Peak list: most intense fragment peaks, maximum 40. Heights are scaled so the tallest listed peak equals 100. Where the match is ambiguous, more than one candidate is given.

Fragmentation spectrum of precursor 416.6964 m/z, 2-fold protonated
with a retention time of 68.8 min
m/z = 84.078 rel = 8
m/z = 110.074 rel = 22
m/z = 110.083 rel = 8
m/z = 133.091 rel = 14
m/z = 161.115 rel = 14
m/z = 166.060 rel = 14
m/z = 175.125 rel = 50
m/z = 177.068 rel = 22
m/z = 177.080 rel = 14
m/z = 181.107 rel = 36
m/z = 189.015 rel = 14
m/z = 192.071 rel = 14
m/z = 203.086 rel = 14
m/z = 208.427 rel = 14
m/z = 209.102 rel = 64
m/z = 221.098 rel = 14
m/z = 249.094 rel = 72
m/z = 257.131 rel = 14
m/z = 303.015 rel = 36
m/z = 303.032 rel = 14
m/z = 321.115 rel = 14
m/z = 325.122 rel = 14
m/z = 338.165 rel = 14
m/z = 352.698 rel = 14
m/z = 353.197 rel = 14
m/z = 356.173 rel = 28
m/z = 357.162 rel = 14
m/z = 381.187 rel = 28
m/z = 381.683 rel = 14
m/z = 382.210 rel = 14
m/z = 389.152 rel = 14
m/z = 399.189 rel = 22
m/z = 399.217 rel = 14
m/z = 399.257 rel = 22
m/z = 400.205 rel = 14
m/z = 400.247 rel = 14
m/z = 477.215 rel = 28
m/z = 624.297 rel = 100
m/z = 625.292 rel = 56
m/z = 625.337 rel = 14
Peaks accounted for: 175.125 is y1 +R, 477.215 is y4 +AC[+57.0215]A, 624.297 is y5 +F, 381.187 is y6²⁺ +H, 209.102 is b2 +AH, 356.173 is b3 +F, 389.152 is y3-NH3, 338.165 is b3-H2O, 181.107 is a2, 110.074 is H immonium, 381.683 is y6²⁺ isotope, 625.292 is y5 isotope
First choice: AHFAC[+57.0215]AR
Confidence: 98%
Mods: carbamidomethylation on C5 | Monoisotopic mass: 831.3810 Da | Explained intensity: 48% | Cleavages seen: 4 of 6 | Organism: Helicobacter pylori | Measured neutral mass: 831.378 Da | Cleavage: one end was not made by the enzyme

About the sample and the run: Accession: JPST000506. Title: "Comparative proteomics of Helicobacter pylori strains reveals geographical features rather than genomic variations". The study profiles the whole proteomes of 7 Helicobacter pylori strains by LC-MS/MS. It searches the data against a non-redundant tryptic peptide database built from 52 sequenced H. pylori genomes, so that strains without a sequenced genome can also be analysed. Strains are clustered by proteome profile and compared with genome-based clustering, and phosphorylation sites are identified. The sample: organism: Helicobacter pylori. The peptides result from digestion with trypsin.